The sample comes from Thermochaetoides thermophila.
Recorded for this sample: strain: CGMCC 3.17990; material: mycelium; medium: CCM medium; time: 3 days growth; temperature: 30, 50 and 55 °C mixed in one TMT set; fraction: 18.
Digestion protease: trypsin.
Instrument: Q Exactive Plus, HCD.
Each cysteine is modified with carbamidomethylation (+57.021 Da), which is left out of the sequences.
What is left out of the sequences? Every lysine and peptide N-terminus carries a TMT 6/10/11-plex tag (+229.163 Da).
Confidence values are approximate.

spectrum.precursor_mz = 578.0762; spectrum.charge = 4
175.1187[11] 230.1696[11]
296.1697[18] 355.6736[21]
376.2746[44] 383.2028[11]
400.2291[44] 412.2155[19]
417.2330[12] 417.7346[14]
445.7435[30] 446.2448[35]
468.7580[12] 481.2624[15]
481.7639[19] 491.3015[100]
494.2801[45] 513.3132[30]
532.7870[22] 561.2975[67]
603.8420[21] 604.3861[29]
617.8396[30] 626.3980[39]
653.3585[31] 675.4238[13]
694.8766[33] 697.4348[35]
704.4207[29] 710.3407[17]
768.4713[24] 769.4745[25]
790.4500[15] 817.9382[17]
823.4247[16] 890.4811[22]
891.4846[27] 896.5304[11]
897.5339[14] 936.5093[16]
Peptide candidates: {"NDNHIIQGIATLDALDK": "secure"}
Monoisotopic mass: 2308.2793 Da | Bond coverage: 12 of 16
Marked peaks:
376.2746	y1
491.3015	y2
604.3861	y3
675.4238	y4
790.4500	y5
710.3407	b4
355.6736	b4(2+)
823.4247	b5
412.2155	b5(2+)
936.5093	b6
468.7580	b6(2+)
532.7870	b7(2+)
561.2975	b8(2+)
617.8396	b9(2+)
653.3585	b10(2+)
817.9382	b13(2+)
494.2801	y7-17(2+)
694.8766	b11-18(2+)
230.1696	cleaved tag
Probable co-eluting peptide: TYPLEGAAALLPQR, 3+, precursor 577.00. Ions: y1 175.1187, y3 400.2291, y4 513.3132, y5 626.3980, y6 697.4348, b4 704.4207, y7 768.4713, b6 890.4811, y9 896.5304